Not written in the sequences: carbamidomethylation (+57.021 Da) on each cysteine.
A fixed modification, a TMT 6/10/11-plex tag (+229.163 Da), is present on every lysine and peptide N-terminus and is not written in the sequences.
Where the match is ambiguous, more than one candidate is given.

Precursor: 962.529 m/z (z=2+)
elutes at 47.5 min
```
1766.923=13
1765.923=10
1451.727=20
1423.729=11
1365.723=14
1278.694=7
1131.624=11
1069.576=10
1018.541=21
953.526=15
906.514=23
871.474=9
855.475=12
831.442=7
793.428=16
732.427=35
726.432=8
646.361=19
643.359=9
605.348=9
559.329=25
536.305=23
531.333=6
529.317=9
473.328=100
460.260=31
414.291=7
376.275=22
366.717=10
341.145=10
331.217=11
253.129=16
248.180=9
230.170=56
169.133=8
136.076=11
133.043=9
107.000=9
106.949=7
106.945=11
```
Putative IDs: {"TEVSFLYED(-18.01)GVPK": "leaning, 80%", "another sequence or form": "doubtful, 20%"}
Neutral mass: 1923.043 Da
Fragment ions:
376.275 y1
473.328 y2
726.432 y5
855.475 y6
1018.541 y7
1131.624 y8
1278.694 y9
1365.723 y10
331.217 b1
460.260 b2
559.329 b3
646.361 b4
793.428 b5
906.514 b6
1069.576 b7
1451.727 b11
531.333 a3
1423.729 a11
953.526 p-H2O 2+
136.076 imm Y
230.170 tag ion

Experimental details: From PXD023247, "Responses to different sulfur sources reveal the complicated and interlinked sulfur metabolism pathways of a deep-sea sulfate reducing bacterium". Source organism: Oceanidesulfovibrio marinus. Sample details: run type: fraction series; strain: CS1; material: cells. Digestion enzyme: trypsin. Instrument: Q Exactive Plus (fragmentation by HCD).